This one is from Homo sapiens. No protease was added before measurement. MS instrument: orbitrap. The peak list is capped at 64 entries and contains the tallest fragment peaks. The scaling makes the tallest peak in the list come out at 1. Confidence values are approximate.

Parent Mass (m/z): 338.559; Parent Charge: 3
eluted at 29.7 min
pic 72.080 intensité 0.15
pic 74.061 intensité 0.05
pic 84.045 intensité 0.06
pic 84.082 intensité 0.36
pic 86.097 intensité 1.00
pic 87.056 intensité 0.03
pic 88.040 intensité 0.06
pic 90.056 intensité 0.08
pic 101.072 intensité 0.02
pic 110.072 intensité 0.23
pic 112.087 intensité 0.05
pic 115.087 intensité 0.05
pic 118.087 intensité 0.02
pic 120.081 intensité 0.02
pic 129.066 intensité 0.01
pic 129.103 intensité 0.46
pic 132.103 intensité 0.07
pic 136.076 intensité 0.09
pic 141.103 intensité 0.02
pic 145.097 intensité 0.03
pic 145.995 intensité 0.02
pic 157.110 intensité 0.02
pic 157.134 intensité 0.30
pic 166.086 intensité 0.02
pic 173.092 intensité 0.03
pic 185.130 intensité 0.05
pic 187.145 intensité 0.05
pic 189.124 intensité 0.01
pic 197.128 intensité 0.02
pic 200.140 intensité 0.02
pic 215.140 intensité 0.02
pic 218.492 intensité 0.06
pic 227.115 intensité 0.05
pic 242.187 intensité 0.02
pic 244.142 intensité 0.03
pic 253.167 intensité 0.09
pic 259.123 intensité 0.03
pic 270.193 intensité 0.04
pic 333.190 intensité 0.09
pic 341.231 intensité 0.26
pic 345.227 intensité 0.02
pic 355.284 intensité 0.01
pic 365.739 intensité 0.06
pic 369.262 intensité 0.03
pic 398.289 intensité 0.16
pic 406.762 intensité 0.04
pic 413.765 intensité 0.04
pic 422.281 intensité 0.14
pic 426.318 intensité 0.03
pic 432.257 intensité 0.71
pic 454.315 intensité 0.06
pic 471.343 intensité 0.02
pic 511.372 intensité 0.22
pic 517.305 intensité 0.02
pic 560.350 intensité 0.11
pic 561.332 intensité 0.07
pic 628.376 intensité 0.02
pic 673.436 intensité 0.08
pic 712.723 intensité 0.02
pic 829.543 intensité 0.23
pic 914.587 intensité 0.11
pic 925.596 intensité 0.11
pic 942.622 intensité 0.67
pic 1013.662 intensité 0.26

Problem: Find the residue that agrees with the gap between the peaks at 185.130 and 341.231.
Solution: For a gap of 156.101, the match is arginine (R), with residue mass 156.101.

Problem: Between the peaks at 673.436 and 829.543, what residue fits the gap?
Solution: Here the gap is 156.107, a match for arginine (R) with its residue mass of 156.101.

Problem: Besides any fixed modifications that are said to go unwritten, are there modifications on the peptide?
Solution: No, none.

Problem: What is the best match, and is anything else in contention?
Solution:
#1 ALRLKSRAV | confident

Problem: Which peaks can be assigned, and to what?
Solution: [(118.087, "y1"), (189.124, "y2"), (345.227, "y3"), (432.257, "y4"), (560.350, "y5"), (673.436, "y6"), (829.543, "y7"), (942.622, "y8"), (185.130, "b2"), (341.231, "b3"), (454.315, "b4"), (406.762, "y7-NH3^2+"), (925.596, "y8-NH3"), (157.134, "a2"), (426.318, "a4"), (1013.662, "precursor"), (242.187, "internal-LK"), (244.142, "internal-SR"), (270.193, "internal-LR"), (398.289, "internal-RLK"), (511.372, "internal-LRLK"), (72.080, "imm V"), (84.082, "imm K-NH3"), (86.097, "imm L/I"), (112.087, "imm R-NH3")]

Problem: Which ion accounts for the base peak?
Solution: The peak at m/z 86.097 is the ion imm L/I, which here means the immonium ion of leucine or isoleucine.

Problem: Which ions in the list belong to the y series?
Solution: y1, y2, y3, y4, y5, y6, y7 and y8.

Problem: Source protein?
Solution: Coiled-coil domain-containing protein 22 (CCDC22, O60826), residues 382 to 390.

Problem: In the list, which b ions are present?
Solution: b2, b3 and b4.